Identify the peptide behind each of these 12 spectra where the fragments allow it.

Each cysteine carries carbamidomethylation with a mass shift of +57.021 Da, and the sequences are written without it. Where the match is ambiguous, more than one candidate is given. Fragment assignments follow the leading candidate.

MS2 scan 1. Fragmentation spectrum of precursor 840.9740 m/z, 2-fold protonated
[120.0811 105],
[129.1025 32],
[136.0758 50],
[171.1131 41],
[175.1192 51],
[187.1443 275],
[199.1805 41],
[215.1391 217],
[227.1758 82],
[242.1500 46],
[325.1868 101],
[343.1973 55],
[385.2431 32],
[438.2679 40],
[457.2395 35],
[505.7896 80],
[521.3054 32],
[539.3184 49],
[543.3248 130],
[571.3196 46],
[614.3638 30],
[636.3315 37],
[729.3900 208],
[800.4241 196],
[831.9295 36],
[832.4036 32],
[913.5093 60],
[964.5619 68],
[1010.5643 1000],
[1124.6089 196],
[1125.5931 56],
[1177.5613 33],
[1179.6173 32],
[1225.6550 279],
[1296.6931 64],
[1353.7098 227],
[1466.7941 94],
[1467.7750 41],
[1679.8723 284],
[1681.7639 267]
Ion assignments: 175.1192 is y1 | 543.3248 is y5 | 614.3638 is y6 | 729.3900 is y7 | 800.4241 is y8 | 913.5093 is y9 | 1010.5643 is y10 | 505.7896 is y10 2+ | 1124.6089 is y11 | 1225.6550 is y12 | 1296.6931 is y13 | 1353.7098 is y14 | 1466.7941 is y15 | 215.1391 is b2 | 385.2431 is b4 | 438.2679 is b5-H2O | 539.3184 is b6-H2O | 187.1443 is a2 | 171.1131 is internal-LG | 199.1805 is internal-IL-CO | 227.1758 is internal-IL | 242.1500 is internal-LGA | 325.1868 is internal-NPL | 343.1973 is internal-LGAT
Candidates:
  TILGATNPLAS[Formyl]APGTIR, 85%
  none of these, 15%

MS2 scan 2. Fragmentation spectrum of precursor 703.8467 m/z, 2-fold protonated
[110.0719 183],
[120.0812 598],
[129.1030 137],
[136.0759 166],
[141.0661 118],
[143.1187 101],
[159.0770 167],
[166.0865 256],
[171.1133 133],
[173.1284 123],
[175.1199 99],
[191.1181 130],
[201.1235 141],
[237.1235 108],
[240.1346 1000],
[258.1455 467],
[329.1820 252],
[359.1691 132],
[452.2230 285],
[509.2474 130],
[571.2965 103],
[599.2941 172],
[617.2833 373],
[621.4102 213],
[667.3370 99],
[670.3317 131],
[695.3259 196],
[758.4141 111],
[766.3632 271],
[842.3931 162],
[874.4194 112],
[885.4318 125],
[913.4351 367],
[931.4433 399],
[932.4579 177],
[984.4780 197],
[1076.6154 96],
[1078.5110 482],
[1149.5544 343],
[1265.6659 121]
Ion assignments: 166.0865 is y1 | 237.1235 is y2 | 617.2833 is y5 | 874.4194 is y8 | 931.4433 is y9 | 1078.5110 is y10 | 1149.5544 is y11 | 159.0770 is b2 | 258.1455 is b3 | 329.1820 is b4 | 913.4351 is y9-H2O | 141.0661 is b2-H2O | 240.1346 is b3-H2O | 143.1187 is internal-VA-CO | 171.1133 is internal-VA | 173.1284 is internal-TV-CO | 201.1235 is internal-TV | 110.0719 is Imm-H | 120.0812 is Imm-F
Candidates:
  GTVAFGSGLHGWAF, 99%

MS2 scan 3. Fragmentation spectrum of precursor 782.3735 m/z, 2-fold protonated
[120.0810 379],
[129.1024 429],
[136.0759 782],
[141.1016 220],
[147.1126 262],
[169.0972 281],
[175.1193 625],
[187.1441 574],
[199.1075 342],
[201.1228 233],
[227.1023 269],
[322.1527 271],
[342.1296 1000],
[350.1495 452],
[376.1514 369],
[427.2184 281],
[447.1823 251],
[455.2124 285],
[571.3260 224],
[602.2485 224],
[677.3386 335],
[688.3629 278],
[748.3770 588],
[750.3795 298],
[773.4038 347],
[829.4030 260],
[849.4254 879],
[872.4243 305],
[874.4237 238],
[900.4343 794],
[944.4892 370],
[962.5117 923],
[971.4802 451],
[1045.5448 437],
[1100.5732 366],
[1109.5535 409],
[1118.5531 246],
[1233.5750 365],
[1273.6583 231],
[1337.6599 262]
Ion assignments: 175.1193 is y1 | 677.3386 is y6 | 748.3770 is y7 | 849.4254 is y8 | 962.5117 is y9 | 1109.5535 is y10 | 1337.6599 is y12 | 227.1023 is b2 | 342.1296 is b3 | 455.2124 is b4 | 602.2485 is b5 | 944.4892 is y9-H2O | 1045.5448 is y10-CH4SO | 1273.6583 is y12-CH4SO | 199.1075 is a2 | 427.2184 is a4 | 750.3795 is prec-CH4SO 2+ | 376.1514 is internal-DLM[Oxidation]
Candidates:
  PEDLM[Oxidation]LTACLAASR, 99%

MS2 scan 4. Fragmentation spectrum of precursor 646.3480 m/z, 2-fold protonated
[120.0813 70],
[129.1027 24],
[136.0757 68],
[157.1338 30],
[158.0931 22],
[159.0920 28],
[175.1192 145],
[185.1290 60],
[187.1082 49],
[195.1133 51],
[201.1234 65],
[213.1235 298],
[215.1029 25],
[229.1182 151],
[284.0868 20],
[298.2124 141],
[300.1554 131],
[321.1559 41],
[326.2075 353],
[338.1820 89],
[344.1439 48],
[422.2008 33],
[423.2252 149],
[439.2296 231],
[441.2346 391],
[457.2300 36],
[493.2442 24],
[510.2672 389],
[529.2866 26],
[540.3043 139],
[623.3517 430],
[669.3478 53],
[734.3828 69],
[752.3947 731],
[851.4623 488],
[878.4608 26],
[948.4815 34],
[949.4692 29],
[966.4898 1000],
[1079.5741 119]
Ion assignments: 175.1192 is y1 | 338.1820 is y2 | 439.2296 is y3 | 510.2672 is y4 | 623.3517 is y5 | 752.3947 is y6 | 851.4623 is y7 | 966.4898 is y8 | 1079.5741 is y9 | 213.1235 is b2 | 326.2075 is b3 | 441.2346 is b4 | 540.3043 is b5 | 669.3478 is b6 | 158.0931 is y1-NH3 | 321.1559 is y2-NH3 | 422.2008 is y3-NH3 | 493.2442 is y4-NH3 | 734.3828 is y6-H2O | 948.4815 is y8-H2O | 949.4692 is y8-NH3 | 195.1133 is b2-H2O | 423.2252 is b4-H2O | 185.1290 is a2 | 298.2124 is a3 | 187.1082 is internal-DV-CO | 201.1234 is internal-LD-CO | 215.1029 is internal-DV | 229.1182 is internal-LD | 300.1554 is internal-ALD | 344.1439 is internal-DVE | 457.2300 is internal-LDVE | 136.0757 is Imm-Y
Candidates:
  [Formyl]-LALDVEIATYR, 90%

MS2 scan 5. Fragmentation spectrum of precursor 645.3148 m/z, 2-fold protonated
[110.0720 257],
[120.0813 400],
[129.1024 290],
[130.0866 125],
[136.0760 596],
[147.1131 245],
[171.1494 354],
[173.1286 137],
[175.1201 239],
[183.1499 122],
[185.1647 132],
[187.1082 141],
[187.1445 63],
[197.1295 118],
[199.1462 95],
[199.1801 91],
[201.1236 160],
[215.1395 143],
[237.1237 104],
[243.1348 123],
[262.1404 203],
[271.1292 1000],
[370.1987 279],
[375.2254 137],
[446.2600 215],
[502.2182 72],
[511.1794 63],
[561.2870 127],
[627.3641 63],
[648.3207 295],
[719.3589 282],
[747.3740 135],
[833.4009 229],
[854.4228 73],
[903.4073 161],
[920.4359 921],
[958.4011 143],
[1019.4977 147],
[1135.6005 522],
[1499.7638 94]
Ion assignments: 147.1131 is y1 | 262.1404 is y2 | 375.2254 is y3 | 446.2600 is y4 | 561.2870 is y5 | 648.3207 is y6 | 719.3589 is y7 | 833.4009 is y8 | 920.4359 is y9 | 1019.4977 is y10 | 271.1292 is b2 | 370.1987 is b3 | 129.1024 is y1-H2O | 130.0866 is y1-NH3 | 903.4073 is y9-NH3 | 243.1348 is a2 | 187.1082 is internal-VS
Candidates:
  [Formyl]-ELVSNASDALDK, 90%

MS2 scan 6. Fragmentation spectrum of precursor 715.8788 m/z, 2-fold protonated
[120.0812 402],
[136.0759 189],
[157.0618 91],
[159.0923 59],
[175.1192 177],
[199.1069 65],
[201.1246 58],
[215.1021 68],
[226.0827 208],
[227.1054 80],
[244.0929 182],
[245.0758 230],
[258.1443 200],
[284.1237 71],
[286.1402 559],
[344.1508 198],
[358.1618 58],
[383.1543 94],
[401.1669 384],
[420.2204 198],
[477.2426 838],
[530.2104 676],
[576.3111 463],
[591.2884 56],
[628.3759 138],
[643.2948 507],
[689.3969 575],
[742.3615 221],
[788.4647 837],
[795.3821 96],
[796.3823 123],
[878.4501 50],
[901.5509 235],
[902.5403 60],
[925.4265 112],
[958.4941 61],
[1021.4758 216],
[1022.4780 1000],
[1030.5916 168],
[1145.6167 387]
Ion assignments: 175.1192 is y1 | 420.2204 is y4 | 477.2426 is y5 | 576.3111 is y6 | 689.3969 is y7 | 788.4647 is y8 | 901.5509 is y9 | 1030.5916 is y10 | 1145.6167 is y11 | 286.1402 is b3 | 401.1669 is b4 | 530.2104 is b5 | 643.2948 is b6 | 742.3615 is b7 | 383.1543 is b4-H2O | 258.1443 is a3 | 215.1021 is internal-VD | 245.0758 is internal-DE | 358.1618 is internal-DEI
Candidates:
  [Formyl]-SAVDEIVLVGGSTR, 85%
  none of these, 15%

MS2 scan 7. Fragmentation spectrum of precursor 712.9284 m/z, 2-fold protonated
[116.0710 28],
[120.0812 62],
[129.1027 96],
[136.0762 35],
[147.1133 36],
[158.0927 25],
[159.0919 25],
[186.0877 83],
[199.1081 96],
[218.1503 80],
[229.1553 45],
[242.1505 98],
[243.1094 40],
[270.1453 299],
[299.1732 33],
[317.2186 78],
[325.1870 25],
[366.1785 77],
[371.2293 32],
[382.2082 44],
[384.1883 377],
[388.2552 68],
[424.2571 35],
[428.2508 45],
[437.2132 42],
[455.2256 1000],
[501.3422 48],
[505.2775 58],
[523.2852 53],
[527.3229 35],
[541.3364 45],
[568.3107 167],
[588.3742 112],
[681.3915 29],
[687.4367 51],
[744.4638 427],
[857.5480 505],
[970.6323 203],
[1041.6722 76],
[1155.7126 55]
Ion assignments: 147.1133 is y1 | 218.1503 is y2 | 317.2186 is y3 | 388.2552 is y4 | 501.3422 is y5 | 588.3742 is y6 | 687.4367 is y7 | 744.4638 is y8 | 857.5480 is y9 | 970.6323 is y10 | 1041.6722 is y11 | 1155.7126 is y12 | 199.1081 is b2 | 270.1453 is b3 | 384.1883 is b4 | 455.2256 is b5 | 568.3107 is b6 | 681.3915 is b7 | 129.1027 is y1-H2O | 371.2293 is y4-NH3 | 366.1785 is b4-H2O | 437.2132 is b5-H2O | 242.1505 is a3 | 158.0927 is internal-AN-CO | 186.0877 is internal-AN | 243.1094 is internal-GAN | 299.1732 is internal-NAI
Candidates:
  [Formyl]-LGANAILGVSLAVAK, 90%

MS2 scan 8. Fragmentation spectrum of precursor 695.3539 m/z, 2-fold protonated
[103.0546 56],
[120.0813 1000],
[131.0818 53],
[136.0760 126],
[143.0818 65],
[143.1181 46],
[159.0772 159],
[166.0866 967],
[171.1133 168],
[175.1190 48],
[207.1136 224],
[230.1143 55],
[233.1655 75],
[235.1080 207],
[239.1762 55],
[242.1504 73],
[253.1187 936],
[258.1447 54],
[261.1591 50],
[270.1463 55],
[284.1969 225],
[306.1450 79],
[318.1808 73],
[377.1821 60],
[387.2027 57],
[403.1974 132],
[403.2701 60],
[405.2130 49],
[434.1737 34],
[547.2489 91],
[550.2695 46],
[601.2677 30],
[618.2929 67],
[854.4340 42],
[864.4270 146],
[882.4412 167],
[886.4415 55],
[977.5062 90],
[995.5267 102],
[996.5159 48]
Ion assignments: 166.0866 is y1 | 253.1187 is y2 | 171.1133 is b2 | 284.1969 is b3 | 882.4412 is b9 | 995.5267 is b10 | 235.1080 is y2-H2O | 306.1450 is y3-H2O | 377.1821 is y4-H2O | 864.4270 is b9-H2O | 977.5062 is b10-H2O | 143.1181 is a2 | 131.0818 is internal-AS-CO | 143.0818 is internal-AA | 159.0772 is internal-AS | 230.1143 is internal-AAS | 233.1655 is internal-LF-CO | 242.1504 is internal-GLA | 258.1447 is internal-SGL | 261.1591 is internal-LF | 318.1808 is internal-GLF | 405.2130 is internal-GLFS | 120.0813 is Imm-F | 136.0760 is Imm-Y
Candidates:
  IGLFSYGSGLAASF, 90%

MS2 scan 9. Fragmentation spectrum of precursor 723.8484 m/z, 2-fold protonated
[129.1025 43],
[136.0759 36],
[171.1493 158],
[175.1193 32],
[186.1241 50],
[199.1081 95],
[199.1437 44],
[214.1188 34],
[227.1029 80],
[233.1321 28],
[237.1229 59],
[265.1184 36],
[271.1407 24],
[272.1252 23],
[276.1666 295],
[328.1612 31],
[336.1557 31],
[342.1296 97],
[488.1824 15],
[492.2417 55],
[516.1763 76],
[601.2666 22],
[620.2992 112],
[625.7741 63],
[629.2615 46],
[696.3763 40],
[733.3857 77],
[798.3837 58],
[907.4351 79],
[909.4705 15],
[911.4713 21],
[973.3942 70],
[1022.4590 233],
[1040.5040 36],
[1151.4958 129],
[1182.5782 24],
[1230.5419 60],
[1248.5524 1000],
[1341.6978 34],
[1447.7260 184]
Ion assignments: 175.1193 is y1 | 798.3837 is y7 | 911.4713 is y8 | 1040.5040 is y9 | 1182.5782 is y11 | 265.1184 is b2 | 336.1557 is b3 | 237.1229 is a2 | 136.0759 is Imm-Y
Candidates:
  TYAAEIAHNVS[Formyl]SR, 20%
  TYAAEIAHNVSS[Formyl]R, 20%
  none of these, 60%
The doubt is over which residue is modified.

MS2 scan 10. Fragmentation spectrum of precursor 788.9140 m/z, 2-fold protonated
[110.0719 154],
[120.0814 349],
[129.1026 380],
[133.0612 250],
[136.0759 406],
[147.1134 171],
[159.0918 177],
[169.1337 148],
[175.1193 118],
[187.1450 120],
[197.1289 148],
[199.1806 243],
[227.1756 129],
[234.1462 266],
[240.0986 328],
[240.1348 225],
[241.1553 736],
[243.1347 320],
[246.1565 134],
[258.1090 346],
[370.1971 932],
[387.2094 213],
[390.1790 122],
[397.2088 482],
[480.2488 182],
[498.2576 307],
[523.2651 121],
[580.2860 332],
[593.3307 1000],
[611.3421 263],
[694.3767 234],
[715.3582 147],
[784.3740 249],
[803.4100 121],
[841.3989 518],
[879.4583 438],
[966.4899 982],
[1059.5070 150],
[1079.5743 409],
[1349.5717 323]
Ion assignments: 147.1134 is y1 | 234.1462 is y2 | 397.2088 is y3 | 593.3307 is y5 | 694.3767 is y6 | 879.4583 is y8 | 966.4899 is y9 | 1079.5743 is y10 | 241.1553 is b2 | 370.1971 is b3 | 498.2576 is b4 | 611.3421 is b5 | 129.1026 is y1-H2O | 480.2488 is b4-H2O | 169.1337 is internal-PV-CO | 197.1289 is internal-PV | 240.0986 is internal-EQ-H2O | 243.1347 is internal-LE | 258.1090 is internal-EQ | 136.0759 is Imm-Y
Candidates:
  [Formyl]-VLEQLSGQTPVYSK, 85%
  none of these, 15%

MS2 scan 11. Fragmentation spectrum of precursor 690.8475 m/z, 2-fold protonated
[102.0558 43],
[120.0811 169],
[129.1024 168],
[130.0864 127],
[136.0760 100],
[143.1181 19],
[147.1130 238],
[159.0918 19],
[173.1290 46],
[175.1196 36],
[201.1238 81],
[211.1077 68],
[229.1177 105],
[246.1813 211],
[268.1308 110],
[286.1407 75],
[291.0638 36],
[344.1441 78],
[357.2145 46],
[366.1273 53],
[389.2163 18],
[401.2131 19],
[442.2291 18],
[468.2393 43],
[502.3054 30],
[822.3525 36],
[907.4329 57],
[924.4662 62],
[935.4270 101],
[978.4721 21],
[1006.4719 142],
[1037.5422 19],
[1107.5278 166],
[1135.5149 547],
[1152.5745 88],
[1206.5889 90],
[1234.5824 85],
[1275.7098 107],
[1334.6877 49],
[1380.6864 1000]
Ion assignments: 175.1196 is y1 | 924.4662 is y8 | 1037.5422 is y9 | 1152.5745 is y10 | 229.1177 is b2 | 344.1441 is b3 | 907.4329 is b8 | 978.4721 is b9 | 1107.5278 is b10 | 1206.5889 is b11 | 211.1077 is b2-H2O | 201.1238 is a2 | 1380.6864 is prec | 102.0558 is Imm-E
Candidates:
  DLDLDSIIAEVR with a sodium ion in place of a proton (+21.982 Da) (unlocalised), 90%

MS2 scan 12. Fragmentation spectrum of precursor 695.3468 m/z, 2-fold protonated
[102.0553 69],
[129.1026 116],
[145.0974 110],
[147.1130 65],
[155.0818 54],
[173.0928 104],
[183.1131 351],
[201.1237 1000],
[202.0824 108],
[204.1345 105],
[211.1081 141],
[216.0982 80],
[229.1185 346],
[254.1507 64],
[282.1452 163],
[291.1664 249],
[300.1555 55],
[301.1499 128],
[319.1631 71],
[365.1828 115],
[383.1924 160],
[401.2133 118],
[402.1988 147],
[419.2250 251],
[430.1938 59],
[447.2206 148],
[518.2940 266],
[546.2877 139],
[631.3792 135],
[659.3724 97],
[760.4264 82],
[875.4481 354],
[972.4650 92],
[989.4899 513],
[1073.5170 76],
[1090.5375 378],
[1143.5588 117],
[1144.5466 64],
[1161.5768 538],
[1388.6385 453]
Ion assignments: 147.1130 is y1 | 204.1345 is y2 | 291.1664 is y3 | 419.2250 is y4 | 518.2940 is y5 | 631.3792 is y6 | 760.4264 is y7 | 875.4481 is y8 | 989.4899 is y9 | 1090.5375 is y10 | 1161.5768 is y11 | 229.1185 is b2 | 300.1555 is b3 | 129.1026 is y1-H2O | 401.2133 is y4-H2O | 402.1988 is y4-NH3 | 972.4650 is y9-NH3 | 1073.5170 is y10-NH3 | 1143.5588 is y11-H2O | 1144.5466 is y11-NH3 | 211.1081 is b2-H2O | 282.1452 is b3-H2O | 383.1924 is b4-H2O | 102.0553 is a1 | 201.1237 is a2 | 145.0974 is internal-AT-CO | 155.0818 is internal-AT-H2O | 173.0928 is internal-AT | 216.0982 is internal-TN
Candidates:
  EVATNS[Formyl]ELVQSGK, 90%

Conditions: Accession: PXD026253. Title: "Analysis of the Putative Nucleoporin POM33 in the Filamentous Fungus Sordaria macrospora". The material is from Sordaria macrospora. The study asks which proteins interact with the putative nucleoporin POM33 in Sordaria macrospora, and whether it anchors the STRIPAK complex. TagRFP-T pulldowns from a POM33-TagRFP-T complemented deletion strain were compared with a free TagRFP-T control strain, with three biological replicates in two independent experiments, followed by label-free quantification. Enzymatic digestion was performed using trypsin. The spectra were recorded on Q Exactive HF. Where isotope peaks gave a fragment's charge, it was converted to its singly charged m/z.